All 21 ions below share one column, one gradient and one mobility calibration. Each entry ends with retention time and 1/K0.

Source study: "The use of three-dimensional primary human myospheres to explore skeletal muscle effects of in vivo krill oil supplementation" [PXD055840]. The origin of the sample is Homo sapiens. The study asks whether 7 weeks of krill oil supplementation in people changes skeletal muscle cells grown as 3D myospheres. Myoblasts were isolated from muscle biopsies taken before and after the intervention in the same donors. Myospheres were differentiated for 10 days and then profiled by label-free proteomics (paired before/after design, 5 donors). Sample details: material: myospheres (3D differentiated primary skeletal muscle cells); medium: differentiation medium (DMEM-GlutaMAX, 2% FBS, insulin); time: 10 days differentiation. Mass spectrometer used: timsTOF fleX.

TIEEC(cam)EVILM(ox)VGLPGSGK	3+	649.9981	34.8	0.881
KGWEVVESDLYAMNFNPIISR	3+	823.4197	39.1	0.908
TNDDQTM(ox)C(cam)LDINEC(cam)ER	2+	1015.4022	19.4	1.091
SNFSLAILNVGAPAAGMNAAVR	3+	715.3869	38.8	0.963
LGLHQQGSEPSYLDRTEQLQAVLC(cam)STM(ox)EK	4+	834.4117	31.3	1.013
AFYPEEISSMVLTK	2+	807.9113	36.5	1.011
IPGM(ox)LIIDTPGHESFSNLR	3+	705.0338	30.7	0.934
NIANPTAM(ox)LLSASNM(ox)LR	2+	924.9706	32.8	1.105
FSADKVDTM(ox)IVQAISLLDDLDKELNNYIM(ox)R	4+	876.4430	42.1	1.042
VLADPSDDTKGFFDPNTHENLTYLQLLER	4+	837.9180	36.8	0.898
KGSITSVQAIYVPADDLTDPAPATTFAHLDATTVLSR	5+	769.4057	36.4	0.980
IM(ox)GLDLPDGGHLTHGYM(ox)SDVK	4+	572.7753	24.7	0.881
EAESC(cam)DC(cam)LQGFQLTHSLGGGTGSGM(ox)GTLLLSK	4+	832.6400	32.7	1.032
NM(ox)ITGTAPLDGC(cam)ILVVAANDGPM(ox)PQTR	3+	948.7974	34.6	1.119
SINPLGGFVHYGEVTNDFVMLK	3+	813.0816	39.1	0.922
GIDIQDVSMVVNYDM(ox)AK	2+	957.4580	35.0	1.115
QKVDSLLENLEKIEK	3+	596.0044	31.3	0.881
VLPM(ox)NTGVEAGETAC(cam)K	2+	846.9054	15.7	0.992
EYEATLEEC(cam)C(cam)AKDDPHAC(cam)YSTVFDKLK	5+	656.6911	26.5	0.891
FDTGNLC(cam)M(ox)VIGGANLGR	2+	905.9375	33.1	1.072
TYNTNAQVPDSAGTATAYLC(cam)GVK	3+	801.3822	28.6	1.010